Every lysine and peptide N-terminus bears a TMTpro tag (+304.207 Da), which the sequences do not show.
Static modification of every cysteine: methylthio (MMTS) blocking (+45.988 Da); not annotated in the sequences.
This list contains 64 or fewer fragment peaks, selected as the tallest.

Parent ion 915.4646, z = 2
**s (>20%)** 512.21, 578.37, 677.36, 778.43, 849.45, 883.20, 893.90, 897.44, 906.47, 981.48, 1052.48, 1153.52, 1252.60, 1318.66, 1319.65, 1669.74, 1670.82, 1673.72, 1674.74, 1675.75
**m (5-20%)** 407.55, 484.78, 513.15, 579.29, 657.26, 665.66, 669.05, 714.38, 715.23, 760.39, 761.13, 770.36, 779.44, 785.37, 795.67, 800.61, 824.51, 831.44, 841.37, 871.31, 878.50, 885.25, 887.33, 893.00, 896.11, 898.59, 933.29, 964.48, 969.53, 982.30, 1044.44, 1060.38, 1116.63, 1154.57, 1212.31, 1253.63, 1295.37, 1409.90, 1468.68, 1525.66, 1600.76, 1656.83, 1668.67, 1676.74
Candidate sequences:
  GSEVTAPVASDSSYR | 0.99
PTMs: only the fixed ones | Monoisotopic mass: 1828.9128 Da | Precursor error: +1.0 ppm | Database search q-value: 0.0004 | From protein: PHD finger protein 20-like protein 1 (PHF20L1, A8MW92) | Location: 480-494 | Taxon: Homo sapiens | Observed mass: 1828.915 Da
Explained peaks: y9+ at 981.48; y4+ at 512.21; b6+ at 849.45; b11+ at 1318.66; precursor-H2O++ at 906.47; b3+ at 578.37; y11+ at 1153.52; b5+ at 778.43; y10+ at 1052.48; y12+ at 1252.60; b4+ at 677.36; b11+ isotope at 1319.65; y7+ at 785.37; b6-H2O+ at 831.44; b9+ at 1116.63; b5-H2O+ at 760.39; y9+ isotope at 982.30; y11+ isotope at 1154.57; y4+ isotope at 513.15; y9-NH3+ at 964.48; b5+ isotope at 779.44; b3+ isotope at 579.29; y14+ at 1468.68; y12+ isotope at 1253.63; y6+ at 714.38

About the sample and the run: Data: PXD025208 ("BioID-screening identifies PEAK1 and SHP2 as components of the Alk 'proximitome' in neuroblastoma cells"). The origin of the sample is Homo sapiens. The study used BioID proximity labelling to identify proteins near the receptor tyrosine kinase ALK in neuroblastoma cells. Cells expressing inducible ALK-BirA* fusions were stimulated with ALKAL ligands with or without the ALK inhibitor lorlatinib. Biotinylated proteins were pulled down and quantified by TMT multiplexing. The digestion used trypsin. Instrument = Orbitrap Fusion Lumos; fragmentation = CID. MS2 resolution: low (0.5 m/z tolerance).